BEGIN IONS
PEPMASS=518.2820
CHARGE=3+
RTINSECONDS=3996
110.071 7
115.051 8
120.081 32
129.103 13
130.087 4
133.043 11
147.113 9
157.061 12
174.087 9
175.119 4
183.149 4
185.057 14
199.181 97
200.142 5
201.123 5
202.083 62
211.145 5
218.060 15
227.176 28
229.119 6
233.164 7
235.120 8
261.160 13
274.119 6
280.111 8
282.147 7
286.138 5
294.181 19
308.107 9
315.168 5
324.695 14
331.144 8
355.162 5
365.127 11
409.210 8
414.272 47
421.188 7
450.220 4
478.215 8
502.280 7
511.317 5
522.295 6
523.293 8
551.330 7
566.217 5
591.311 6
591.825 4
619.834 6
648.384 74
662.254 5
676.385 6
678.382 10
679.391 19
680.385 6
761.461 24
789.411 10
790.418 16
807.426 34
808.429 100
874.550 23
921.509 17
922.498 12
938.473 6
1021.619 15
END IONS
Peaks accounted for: y1 +K 147.113 | y4 +PGL 414.272 | y5 +H 551.330 | y6 +P 648.384 | y6++ 324.695 | y7 +L 761.461 | y8 +L 874.550 | y9 +F 1021.619 | y9++ 511.317 | y11++ +GC(cam) 619.834 | y12++ +L 676.385 | b2 +SN 202.083 | b3 +L 315.168 | y1-H2O 129.103 | y1-NH3 130.087 | b2-NH3 185.057 | b4-NH3 355.162 | b6-NH3 662.254 | a2 174.087 | internal LGC(cam) 331.144 | internal GC(cam)F 365.127 | internal C(cam)FL 421.188 | internal LGC(cam)F 478.215 | internal PHPGL 502.280 | Imm-H 110.071 | Imm-F 120.081 | Imm-C(cam) 133.043
Proposed sequence: SNLGC(cam)FLLPHPGLK (confident)
PTMs: carbamidomethylation on C5
Calculated mass: 1551.8232 Da
Precursor error: +0.6 ppm
Backbone bonds with an ion: 9 of 13
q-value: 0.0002
Source protein: Atlastin-2 (Atl2, Q6PA06)
Position in protein: 289-302
Organism: Mus musculus
Neutral mass: 1551.824 Da
Cleavage: one end was not made by the enzyme

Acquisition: Organism of origin: Mus musculus. Nuclear/cytoplasmic protein kit extraction, sonication, acetone precipitation, trypsin digestion, DTT/IAA; nanoLC (EASY-nLC 1200, 25 cm C18, 90 min gradient) on Orbitrap Exploris 480 with FAIMS (-45/-65 V), DDA top-25 HCD. Experimental condition: material: primary myoblasts; genotype: floxed control (Tnf flox); time: 2 days differentiation; extract: cytoplasmic protein fraction. For digestion, trypsin was used. Measured on Orbitrap Exploris 480 (HCD).